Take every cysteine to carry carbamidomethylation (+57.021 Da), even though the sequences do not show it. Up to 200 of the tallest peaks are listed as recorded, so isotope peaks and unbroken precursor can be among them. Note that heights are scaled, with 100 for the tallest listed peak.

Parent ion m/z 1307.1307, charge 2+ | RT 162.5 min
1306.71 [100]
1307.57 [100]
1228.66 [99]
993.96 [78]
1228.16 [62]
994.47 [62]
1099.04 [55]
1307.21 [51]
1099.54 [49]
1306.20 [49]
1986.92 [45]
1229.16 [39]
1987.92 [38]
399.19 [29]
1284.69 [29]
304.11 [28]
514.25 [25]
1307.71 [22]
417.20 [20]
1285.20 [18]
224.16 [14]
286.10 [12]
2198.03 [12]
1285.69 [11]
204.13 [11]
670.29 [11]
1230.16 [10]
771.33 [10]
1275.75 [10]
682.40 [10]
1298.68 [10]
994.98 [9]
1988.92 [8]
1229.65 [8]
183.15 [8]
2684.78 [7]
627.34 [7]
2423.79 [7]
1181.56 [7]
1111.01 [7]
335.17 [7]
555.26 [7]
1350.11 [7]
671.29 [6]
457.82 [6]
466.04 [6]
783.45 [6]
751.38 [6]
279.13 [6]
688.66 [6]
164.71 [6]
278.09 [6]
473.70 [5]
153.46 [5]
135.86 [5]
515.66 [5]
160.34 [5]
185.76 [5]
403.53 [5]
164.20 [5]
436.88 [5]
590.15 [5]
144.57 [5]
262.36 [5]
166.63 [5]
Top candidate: SDTIPIPNGVVTNNSGYITN(deam)GYMGK
ID confidence: 90%
Other candidates: nothing close
Matched intensity: 38%
Taxon: Homo sapiens
Fragment ions:
204.13,y(2)
335.17,y(3)
555.26,y(5)
670.29,y(6)
771.33,y(7)
1986.92,y(19)
993.96,y(19)++
1099.04,y(21)++
304.11,b(3)
417.20,b(4)
514.25,b(5)
627.34,b(6)
286.10,b(3)-H2O
399.19,b(4)-H2O
671.29,y(6) M+1
994.47,y(19)++ M+1
1099.54,y(21)++ M+1
1987.92,y(19) M+1
1988.92,y(19) M+2

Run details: The sample analysed here came from Homo sapiens. Sample details: material: cells; strain: 143B.TK- and its rho0 derivative (mixed); method: SILAC labelling, Q Exactive; silac mix: rho0 cells versus parental 143B.TK- cells. The sample was digested using trypsin. The fragments were produced by HCD.